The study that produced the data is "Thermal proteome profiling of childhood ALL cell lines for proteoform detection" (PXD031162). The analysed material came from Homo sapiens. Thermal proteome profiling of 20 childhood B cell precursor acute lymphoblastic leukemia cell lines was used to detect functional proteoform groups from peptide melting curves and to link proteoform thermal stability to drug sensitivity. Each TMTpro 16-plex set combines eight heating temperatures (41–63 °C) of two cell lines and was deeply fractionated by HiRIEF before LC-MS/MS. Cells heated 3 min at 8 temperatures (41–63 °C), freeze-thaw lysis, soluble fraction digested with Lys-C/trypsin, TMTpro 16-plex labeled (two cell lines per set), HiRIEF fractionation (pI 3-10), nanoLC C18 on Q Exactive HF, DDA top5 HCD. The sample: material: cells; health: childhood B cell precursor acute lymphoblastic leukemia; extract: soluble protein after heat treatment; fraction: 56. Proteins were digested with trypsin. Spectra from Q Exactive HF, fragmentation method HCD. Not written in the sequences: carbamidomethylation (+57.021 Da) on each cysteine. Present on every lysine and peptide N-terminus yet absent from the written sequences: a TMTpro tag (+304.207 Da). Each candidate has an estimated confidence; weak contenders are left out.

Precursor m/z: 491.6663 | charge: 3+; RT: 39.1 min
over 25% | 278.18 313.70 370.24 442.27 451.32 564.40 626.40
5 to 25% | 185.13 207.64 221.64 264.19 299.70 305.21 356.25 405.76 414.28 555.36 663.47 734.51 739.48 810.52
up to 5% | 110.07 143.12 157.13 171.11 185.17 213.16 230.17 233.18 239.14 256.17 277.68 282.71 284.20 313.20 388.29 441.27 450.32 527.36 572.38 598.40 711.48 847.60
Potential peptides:
1. HLALAVLK	99%
PTMs: only the fixed ones
Molecular formula: C57[13C]14H123N13[15N]4O15
Calculated monoisotopic mass: 1471.9736 Da
Precursor mass error: +2.4 ppm
Matched intensity: 91%
Protein: Dedicator of cytokinesis protein 10 (DOCK10, Q96BY6)
Residues: 1173-1180
Species: Homo sapiens
Observed mass: 1471.977 Da
Order not shown by the fragments: none
Fragment assignments: y_1 (451.32) | y_2 (564.40) | y_2(2+) (282.71) | y_3 (663.47) | y_4 (734.51) | y_5 (847.60) | b_1 (442.27) | b_1(2+) (221.64) | b_2 (555.36) | b_2(2+) (278.18) | b_3 (626.40) | b_3(2+) (313.70) | b_4 (739.48) | b_4(2+) (370.24) | b_5 (810.52) | b_5(2+) (405.76) | a_1 (414.28) | a_2 (527.36) | a_3 (598.40) | a_4 (711.48) | int. AV-CO (143.12) | int. LA-CO (157.13) | int. AV (171.11) | int. LA (185.13) | int. VL-CO (185.17) | int. VL (213.16) | int. ALA (256.17) | int. LAV (284.20) | Imm-H (110.07) | cleaved tag (305.21)